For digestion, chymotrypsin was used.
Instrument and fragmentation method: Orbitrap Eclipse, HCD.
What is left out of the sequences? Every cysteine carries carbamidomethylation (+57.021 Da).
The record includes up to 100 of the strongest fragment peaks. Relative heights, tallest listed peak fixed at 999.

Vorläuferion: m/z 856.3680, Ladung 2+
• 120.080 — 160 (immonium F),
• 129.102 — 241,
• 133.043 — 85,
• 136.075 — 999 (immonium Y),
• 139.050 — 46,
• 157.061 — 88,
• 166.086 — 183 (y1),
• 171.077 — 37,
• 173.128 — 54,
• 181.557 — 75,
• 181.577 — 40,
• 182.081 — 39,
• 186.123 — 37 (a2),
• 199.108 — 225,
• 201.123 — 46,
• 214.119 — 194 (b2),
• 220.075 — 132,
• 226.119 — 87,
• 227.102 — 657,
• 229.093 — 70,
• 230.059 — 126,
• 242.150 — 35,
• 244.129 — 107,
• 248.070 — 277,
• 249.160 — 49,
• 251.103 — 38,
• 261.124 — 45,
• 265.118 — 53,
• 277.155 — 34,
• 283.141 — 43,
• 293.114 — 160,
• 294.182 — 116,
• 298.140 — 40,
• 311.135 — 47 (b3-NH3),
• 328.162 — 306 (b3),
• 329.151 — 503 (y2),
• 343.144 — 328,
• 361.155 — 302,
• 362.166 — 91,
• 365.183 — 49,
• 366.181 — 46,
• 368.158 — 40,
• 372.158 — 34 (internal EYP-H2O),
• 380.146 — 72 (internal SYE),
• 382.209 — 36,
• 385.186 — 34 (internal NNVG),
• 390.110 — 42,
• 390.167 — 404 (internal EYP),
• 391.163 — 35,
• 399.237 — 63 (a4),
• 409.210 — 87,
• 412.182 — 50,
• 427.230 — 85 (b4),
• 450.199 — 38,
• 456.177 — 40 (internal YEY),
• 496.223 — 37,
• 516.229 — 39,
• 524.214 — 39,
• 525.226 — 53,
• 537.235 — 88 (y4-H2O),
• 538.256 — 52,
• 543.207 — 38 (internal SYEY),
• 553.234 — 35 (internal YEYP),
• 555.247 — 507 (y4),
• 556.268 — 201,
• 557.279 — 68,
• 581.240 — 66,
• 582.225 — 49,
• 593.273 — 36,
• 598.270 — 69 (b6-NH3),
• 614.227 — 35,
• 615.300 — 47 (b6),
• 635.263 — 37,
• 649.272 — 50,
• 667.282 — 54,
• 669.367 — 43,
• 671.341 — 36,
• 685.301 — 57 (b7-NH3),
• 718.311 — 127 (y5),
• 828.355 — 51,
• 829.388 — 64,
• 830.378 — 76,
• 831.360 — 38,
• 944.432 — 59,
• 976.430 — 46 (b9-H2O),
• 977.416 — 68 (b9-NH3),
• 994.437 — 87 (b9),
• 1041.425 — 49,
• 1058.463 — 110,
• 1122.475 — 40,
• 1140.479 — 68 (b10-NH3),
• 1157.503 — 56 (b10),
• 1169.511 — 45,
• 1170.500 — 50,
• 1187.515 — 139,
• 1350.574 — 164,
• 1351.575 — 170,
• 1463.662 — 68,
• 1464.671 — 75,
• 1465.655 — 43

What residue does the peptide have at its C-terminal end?
Residue: phenylalanine (F).

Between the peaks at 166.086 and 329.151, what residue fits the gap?
The interval measures 163.065 and matches tyrosine (Y), residue mass 163.063.

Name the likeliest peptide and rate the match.
VNNVGMSYEYPEYF (prob. 99%)
Likely co-fragmented peptide: CSLYENDCIFDKF (2+, m/z 855.86): b2 248.070, y2 294.182, b3 361.155, y3 409.210, y5 669.367, y6 829.388, y8 1058.463, y9 1187.515, y10 1350.574, y11 1463.662